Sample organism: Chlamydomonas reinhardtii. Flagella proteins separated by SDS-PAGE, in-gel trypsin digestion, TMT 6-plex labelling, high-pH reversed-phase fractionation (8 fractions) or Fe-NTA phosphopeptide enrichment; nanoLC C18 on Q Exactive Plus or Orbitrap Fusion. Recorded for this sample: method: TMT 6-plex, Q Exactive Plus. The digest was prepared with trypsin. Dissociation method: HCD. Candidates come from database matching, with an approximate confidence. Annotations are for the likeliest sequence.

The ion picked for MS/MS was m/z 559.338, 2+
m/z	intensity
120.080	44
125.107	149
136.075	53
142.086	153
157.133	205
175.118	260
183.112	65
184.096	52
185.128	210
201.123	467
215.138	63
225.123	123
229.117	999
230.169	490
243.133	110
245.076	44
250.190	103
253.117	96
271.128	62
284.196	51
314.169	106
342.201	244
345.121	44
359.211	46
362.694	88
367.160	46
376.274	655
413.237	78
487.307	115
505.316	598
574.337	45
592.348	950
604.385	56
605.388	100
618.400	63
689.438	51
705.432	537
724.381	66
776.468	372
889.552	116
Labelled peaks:
y1 376.274
y2 505.316
y3 592.348
y4 705.432
y5 776.468
y6 889.552
b2 229.117
b3 342.201
b4 413.237
y2-H2O 487.307
y3-H2O 574.337
b7-H2O 724.381
a2 201.123
internal-LA-CO 157.133
internal-LA 185.128
internal-EL-CO 215.138
internal-EL-H2O 225.123
internal-EL 243.133
internal-ELA 314.169
intact tag 230.169
Best hit: VELALSEK(tmt) (prob. 99%)
PTMs: a TMT 6/10/11-plex tag on K8
Molecular formula: C47[13C]4H89N10[15N]O16
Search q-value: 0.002